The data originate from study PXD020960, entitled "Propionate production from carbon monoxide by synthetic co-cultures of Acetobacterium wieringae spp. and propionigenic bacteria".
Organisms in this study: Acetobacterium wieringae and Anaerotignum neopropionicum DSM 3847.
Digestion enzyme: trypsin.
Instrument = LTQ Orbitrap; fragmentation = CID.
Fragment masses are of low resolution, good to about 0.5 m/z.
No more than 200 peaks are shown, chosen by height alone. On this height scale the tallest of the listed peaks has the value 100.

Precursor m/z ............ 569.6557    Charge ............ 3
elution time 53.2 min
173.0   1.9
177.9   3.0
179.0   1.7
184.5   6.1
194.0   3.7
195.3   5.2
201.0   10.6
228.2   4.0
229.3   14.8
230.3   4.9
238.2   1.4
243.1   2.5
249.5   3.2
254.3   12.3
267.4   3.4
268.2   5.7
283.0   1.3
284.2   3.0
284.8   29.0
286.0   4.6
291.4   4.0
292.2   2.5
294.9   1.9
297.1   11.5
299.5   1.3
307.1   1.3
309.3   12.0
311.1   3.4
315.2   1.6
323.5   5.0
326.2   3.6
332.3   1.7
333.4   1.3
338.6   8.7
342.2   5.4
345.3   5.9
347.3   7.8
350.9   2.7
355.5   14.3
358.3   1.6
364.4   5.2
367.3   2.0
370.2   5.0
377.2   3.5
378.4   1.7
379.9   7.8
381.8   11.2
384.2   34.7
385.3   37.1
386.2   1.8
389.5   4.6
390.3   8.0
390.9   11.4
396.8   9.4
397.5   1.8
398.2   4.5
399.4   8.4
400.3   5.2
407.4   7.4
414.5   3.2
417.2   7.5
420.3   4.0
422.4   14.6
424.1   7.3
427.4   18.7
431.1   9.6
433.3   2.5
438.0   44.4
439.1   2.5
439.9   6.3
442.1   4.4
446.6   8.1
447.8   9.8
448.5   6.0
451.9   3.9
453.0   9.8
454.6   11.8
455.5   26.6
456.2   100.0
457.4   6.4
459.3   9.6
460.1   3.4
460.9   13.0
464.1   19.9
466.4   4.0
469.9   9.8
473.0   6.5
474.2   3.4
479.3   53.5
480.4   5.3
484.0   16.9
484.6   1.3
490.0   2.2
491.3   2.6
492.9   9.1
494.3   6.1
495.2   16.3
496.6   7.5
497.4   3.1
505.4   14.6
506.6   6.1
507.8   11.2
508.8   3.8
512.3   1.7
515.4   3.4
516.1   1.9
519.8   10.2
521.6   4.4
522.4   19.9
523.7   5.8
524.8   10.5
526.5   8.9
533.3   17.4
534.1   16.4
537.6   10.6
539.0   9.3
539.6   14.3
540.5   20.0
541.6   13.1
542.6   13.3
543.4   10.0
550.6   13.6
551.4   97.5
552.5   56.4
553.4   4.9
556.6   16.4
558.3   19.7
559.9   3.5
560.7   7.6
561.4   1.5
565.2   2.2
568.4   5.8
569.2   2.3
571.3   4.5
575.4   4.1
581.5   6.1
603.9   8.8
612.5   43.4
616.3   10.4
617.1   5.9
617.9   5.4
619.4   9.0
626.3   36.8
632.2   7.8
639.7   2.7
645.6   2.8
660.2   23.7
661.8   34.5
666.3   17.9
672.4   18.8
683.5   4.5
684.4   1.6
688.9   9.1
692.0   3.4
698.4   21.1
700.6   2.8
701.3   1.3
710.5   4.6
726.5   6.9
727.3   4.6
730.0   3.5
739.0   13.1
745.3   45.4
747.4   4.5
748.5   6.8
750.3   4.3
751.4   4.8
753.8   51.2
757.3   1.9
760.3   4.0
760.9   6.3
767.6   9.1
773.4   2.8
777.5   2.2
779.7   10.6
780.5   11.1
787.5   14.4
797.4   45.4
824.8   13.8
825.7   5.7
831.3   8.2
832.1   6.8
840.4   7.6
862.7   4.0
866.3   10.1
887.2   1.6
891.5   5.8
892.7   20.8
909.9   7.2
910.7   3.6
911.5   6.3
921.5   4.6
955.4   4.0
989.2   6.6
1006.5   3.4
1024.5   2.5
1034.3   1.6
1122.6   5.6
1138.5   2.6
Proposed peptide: TVLIQELINNIATQH (95%)
PTMs: none | Calculated mass: 1705.9363 Da | Explained intensity: 18% | Bonds covered: 5 of 14 | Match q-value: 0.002 | Protein: ATP synthase subunit beta (atpD_2, A0A1F2PFQ4) | Protein positions: 160-174 | Termini: one end was not made by the enzyme | Stretches of unproven order: T1-V2, Q5-I11, Q14-H15
Fragment assignments:
b2	201.0
y2	284.2
y3	385.3
y3 iso1	386.2
y7++ or b7++	399.4
b4	427.4
y4	456.2
y4 iso1	457.4
b11++	626.3
b12++	661.8
y6-NH3 or b6-H2O	666.3
y13++	753.8
y7 or b7	797.4